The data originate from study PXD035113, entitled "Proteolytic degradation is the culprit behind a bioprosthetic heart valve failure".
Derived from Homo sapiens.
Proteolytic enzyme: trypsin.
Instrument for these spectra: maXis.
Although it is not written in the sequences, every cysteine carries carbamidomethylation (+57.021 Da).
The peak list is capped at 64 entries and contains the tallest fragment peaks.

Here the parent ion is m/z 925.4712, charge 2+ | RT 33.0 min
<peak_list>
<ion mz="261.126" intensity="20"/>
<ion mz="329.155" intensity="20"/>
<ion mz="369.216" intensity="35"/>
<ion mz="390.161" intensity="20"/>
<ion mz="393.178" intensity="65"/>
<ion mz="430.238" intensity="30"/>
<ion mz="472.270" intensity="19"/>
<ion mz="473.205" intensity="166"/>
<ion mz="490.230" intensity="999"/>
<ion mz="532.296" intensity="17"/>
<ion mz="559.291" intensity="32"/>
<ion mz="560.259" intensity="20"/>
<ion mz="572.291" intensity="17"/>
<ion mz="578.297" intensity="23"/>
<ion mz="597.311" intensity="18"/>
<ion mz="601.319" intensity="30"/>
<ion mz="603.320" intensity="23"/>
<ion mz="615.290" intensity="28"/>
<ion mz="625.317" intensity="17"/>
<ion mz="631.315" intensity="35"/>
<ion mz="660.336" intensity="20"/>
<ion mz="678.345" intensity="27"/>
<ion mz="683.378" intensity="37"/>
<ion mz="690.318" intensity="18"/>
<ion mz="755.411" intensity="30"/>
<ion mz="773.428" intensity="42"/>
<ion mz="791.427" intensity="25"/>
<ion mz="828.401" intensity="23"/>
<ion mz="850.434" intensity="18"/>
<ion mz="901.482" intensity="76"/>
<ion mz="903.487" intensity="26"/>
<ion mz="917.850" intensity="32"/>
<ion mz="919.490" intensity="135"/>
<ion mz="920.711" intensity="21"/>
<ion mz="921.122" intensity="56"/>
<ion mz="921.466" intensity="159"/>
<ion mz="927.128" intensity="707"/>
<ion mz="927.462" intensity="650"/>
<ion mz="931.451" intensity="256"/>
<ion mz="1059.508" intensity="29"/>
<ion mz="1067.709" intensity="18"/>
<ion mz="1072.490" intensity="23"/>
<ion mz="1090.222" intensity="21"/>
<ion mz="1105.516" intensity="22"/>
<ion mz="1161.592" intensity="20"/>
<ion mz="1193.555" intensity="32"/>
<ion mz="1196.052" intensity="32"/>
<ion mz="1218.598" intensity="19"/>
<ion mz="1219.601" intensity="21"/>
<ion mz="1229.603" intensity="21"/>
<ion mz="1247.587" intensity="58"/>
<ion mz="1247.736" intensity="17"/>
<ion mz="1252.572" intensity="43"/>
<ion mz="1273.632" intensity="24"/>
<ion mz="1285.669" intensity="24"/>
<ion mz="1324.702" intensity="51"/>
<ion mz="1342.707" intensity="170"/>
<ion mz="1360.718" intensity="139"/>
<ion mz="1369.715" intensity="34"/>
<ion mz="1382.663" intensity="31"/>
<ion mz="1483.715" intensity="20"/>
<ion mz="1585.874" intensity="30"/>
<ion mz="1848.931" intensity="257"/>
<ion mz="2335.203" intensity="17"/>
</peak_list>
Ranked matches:
- ATGVFTTLQPGSSIPPYN [fairly high, 90%]
Molecular formula: C84H128N20O27
Theoretical neutral mass: 1848.9258 Da
Matched intensity: 44%
Source protein: Fibronectin (FN1, P02751)
Position in protein: 1078-1095
Organism: Homo sapiens
Peak annotations:
393.178	y3
473.205	y4-NH3
490.230	y4
559.291	b6-H2O
603.320	y5
660.336	b7-H2O
678.345	b7
773.428	b8-H2O
791.427	b8
901.482	b9-H2O
919.490	b9
931.451	y9
1059.508	y10
1229.603	b13-H2O
1273.632	y12
1342.707	b14-H2O
1360.718	b14